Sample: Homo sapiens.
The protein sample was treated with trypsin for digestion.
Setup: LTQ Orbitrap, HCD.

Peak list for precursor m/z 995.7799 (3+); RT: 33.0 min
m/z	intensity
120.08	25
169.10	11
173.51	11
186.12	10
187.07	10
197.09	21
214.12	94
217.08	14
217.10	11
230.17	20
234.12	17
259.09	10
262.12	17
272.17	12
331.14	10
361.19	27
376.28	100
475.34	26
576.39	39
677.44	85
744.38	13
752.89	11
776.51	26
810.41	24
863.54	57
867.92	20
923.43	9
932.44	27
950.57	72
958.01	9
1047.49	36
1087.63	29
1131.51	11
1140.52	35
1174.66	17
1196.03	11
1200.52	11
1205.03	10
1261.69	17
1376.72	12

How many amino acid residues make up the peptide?
25 amino acid residues.

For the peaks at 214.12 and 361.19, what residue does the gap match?
Measured gap 147.07 versus residue mass 147.07: a match to phenylalanine (F).

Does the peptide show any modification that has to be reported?
Yes, the peptide has a TMT 6/10/11-plex tag on K25.

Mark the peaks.
mz,ion
120.08,imm. F
186.12,a2
187.07,EG internal
197.09,b2-NH3
214.12,b2
217.08,SE internal
230.17,cleaved tag
234.12,NF-CO internal
259.09,EE internal
262.12,NF internal
361.19,b3
376.28,y1
475.34,y2
576.39,y3
677.44,y4
744.38,y12-NH3 2+
752.89,y12 2+
776.51,y5
810.41,y13 2+
863.54,y6
867.92,y14 2+
923.43,y15-H2O 2+
932.44,y15 2+
950.57,y7
1047.49,y17 2+
1087.63,y8
1131.51,y19-H2O 2+
1140.52,y19 2+
1174.66,y9
1196.03,y20-H2O 2+
1205.03,y20 2+
1261.69,y10
1376.72,y11

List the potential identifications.
VNFSEEGETEEDDQDSSHSSVTTVK[TMT6plex], 99%

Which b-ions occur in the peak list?
b2 and b3.

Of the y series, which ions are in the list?
y1, y2, y3, y4, y5, y6, y7, y8, y9, y10, y11, y12, y13, y14, y15, y17, y19 and y20.

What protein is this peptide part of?
Torsin-1A-interacting protein 1 (TOR1AIP1, Q5JTV8), residues 212 to 236.

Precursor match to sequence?
Using the theoretical m/z of 995.7809, one obtains an error of -1.0 ppm.